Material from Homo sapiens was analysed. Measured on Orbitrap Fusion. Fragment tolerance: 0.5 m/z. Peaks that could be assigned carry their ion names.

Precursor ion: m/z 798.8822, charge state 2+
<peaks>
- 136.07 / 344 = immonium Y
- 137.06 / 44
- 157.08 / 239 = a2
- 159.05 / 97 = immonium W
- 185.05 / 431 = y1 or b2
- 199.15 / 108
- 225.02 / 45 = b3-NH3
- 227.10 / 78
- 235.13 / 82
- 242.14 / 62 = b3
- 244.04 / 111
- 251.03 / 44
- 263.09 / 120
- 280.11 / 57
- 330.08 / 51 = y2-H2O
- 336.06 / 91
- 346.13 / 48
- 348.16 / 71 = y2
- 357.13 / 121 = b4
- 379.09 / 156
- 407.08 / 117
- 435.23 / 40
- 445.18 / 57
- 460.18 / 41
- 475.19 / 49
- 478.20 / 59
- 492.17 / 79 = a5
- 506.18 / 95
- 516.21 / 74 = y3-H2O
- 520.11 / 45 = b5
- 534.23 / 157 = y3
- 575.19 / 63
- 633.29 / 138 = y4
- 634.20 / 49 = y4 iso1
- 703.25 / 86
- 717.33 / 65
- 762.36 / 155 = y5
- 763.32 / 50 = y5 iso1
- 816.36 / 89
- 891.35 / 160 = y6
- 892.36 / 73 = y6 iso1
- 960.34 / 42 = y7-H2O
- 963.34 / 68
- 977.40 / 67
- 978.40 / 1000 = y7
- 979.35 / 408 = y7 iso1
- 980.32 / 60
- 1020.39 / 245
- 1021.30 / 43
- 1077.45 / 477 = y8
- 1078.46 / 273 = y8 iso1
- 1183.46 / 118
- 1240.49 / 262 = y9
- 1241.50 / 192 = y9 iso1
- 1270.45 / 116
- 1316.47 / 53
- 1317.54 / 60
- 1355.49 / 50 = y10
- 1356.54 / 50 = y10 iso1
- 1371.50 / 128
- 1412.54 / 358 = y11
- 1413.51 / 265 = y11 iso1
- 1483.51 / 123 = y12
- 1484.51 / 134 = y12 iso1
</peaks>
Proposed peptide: IAGDYVSEEVWYR[Label:13C(6)15N(4)] (99%)
Mods: a heavy SILAC label on R13; Formula: C67[13C]6H103N13[15N]4O23; Precursor error: +0.2 ppm; Precursor neutral mass: 1595.750 Da; Residues whose order the peaks leave open: Y12-R13